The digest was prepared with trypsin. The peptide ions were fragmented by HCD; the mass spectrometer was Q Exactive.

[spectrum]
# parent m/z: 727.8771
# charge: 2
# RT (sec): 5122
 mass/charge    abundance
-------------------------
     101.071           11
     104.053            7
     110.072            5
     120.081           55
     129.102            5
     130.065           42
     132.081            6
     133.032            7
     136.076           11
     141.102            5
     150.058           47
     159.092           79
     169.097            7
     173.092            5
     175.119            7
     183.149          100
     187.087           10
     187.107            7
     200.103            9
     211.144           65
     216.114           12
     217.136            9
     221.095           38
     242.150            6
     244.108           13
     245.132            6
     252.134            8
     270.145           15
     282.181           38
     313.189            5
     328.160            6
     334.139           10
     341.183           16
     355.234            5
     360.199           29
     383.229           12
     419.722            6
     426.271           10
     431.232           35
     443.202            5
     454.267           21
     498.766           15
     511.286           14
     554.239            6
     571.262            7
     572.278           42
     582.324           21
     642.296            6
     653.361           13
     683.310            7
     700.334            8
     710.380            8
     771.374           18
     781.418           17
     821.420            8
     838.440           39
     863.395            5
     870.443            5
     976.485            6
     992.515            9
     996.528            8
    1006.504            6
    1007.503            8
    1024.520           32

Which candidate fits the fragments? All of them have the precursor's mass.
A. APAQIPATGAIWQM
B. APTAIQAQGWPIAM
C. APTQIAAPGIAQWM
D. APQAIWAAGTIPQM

Candidate B.

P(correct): 99%
Fragment annotation:
101.071 → Imm-Q
104.053 → Imm-M
141.102 → a2
150.058 → y1
159.092 → Imm-W
169.097 → b2
221.095 → y2
242.150 → a3
252.134 → b3-H2O
270.145 → b3
282.181 → internal PIA
313.189 → a4
328.160 → internal QAQ
341.183 → b4
383.229 → internal PTAI
426.271 → a5
431.232 → y4
443.202 → internal AQGW
454.267 → b5
511.286 → internal PTAIQ
582.324 → b6
653.361 → b7
781.418 → b8
821.420 → b9-NH3
838.440 → b9
996.528 → a10
1006.504 → b10-H2O
1007.503 → b10-NH3
1024.520 → b10